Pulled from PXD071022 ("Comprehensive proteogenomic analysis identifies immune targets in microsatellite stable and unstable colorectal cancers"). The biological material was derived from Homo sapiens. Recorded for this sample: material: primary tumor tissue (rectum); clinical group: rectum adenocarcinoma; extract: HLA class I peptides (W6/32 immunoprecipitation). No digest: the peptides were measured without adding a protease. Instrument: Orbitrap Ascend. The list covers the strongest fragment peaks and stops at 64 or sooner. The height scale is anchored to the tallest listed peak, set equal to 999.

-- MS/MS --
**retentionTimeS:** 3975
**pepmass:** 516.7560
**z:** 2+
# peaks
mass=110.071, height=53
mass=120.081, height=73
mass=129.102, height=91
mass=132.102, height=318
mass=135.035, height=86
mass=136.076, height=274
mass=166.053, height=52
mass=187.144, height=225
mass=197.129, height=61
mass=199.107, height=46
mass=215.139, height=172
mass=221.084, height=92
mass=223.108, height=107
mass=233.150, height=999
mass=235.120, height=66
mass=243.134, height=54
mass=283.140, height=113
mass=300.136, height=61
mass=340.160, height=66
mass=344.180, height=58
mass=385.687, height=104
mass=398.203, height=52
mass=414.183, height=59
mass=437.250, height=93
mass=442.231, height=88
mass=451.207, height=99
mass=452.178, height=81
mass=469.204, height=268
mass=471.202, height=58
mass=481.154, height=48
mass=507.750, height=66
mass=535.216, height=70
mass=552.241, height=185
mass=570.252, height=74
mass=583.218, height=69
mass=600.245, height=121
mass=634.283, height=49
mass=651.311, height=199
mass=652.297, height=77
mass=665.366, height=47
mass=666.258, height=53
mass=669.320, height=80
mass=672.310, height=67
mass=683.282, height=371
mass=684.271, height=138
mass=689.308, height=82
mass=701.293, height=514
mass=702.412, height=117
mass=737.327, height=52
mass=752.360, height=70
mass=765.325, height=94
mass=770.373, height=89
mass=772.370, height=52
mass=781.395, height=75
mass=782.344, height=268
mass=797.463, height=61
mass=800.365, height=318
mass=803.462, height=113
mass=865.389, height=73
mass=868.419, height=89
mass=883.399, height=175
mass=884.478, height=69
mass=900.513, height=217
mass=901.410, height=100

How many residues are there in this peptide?
10 residues.

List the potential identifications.
MPANGETVTL, 95%

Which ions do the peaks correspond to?
y1+ 132.102; y2-H2O+ 215.139; y2+ 233.150; int. PAN 283.140; b3+ 300.136; int. PANG 340.160; b4+ 414.183; int. PANGE 469.204; b5+ 471.202; precursor-H2O++ 507.750; int. PANGET 570.252; b6-NH3+ 583.218; b6+ 600.245; b7-H2O+ 683.282; b7-NH3+ 684.271; b7+ 701.293; a8+ 772.370; b8-H2O+ 782.344; b8+ 800.365; b9-H2O+ 883.399; b9+ 901.410

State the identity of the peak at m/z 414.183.
m/z 414.183 is labelled b4+, which refers to the first 4 residues (MPAN), charge 1+.

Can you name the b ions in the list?
b3, b4, b5, b6, b7, b8 and b9.